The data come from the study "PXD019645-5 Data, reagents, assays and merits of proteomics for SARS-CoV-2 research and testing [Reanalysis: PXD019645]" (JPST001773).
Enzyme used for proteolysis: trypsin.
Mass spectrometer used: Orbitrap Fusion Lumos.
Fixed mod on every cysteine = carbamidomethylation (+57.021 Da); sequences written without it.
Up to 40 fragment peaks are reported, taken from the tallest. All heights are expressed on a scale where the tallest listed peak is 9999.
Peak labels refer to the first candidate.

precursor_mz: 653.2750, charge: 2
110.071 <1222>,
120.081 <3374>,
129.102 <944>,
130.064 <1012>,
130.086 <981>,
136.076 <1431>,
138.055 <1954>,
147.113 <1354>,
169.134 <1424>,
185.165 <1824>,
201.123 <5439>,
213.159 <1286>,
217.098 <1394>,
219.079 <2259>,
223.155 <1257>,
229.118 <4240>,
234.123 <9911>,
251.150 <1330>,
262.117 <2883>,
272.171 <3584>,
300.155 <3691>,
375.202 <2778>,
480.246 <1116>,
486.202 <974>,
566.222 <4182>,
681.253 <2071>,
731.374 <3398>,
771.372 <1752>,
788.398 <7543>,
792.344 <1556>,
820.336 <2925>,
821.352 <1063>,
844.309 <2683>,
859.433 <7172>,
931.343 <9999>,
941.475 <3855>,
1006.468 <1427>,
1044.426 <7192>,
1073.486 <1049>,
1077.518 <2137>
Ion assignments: 147.113 y1 +K | 566.222 y5 | 681.253 y6 +D | 844.309 y7 +Y | 931.343 y8 +S | 262.117 b2 +NF | 375.202 b3 +L | 129.102 y1-H2O | 130.086 y1-NH3 | 234.123 a2 | 201.123 int LS | 120.081 immonium F | 136.076 immonium Y
Match: NFLSYDCGSDK
P(correct): 99%
PTMs: only the fixed ones
Molecular formula: C55H80N14O21S
Matched intensity: 41%
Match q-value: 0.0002
Precursor neutral mass: 1304.535 Da
Order not shown by the fragments: N1-F2, C7-D10